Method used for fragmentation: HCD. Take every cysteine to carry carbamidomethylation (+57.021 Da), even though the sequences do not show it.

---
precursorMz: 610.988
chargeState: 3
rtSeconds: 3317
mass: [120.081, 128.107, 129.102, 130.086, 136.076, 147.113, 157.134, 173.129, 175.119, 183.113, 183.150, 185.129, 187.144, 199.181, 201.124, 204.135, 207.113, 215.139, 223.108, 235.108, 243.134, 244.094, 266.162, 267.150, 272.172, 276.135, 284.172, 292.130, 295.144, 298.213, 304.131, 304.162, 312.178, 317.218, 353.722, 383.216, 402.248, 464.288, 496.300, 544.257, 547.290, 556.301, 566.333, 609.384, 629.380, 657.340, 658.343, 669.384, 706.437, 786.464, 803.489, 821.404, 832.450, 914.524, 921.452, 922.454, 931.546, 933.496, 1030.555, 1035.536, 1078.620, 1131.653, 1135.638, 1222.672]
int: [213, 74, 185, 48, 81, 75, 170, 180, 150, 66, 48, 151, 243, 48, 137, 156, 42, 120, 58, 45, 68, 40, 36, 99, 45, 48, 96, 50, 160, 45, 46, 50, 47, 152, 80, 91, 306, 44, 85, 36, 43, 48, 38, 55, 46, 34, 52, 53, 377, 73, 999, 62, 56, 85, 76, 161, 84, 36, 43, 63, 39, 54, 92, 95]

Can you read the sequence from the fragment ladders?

The uncharged mass of the precursor at m/z 610.988 (3+) is 1829.942 Da.

y series from the C-terminal end, starting value H2O + H+ (19.018):
y1 175.119: +156.101 = R
y2 312.178: +137.059 = H
y3 383.216: +71.038 = A
y4 496.300: +113.084 = L/I
y5 609.384: +113.084 = L/I
y6 706.437: +97.053 = P
y7 803.489: +97.052 = P
y8 931.546: +128.057 = Q
y9 1078.620: +147.074 = F
y10 1135.638: +57.018 = G
y11 1222.672: +87.034 = S
MH+ - last y ion: 608.28 = a gap (residues unknown)

Putting the steps together: [gap 608.28]SGFQPPLLAHR. This is not a full sequence. L = Leu or Ile.

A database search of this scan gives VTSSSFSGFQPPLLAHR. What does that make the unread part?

- VTSSSF: calculated 608.281, observed 608.28
The whole peptide comes to 1829.942 Da, against 1829.942 measured.

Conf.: 99%
Annotation:
y1 175.119
y2 312.178
y3 383.216
y4 496.300
y5 609.384
y6 706.437
y6^2 353.722
y7 803.489
y7^2 402.248
y8 931.546
y9 1078.620
y10 1135.638
y11 1222.672
b2 201.124
y7-NH3 786.464
y8-NH3 914.524
b2-H2O 183.113
a2 173.129
internal LA-CO 157.134
internal LA 185.129
internal SF-CO 207.113
internal SF 235.108
internal FQ 276.135
internal FSG 292.130
internal LLA 298.213
internal PPLLAH 629.380
imm(F) 120.081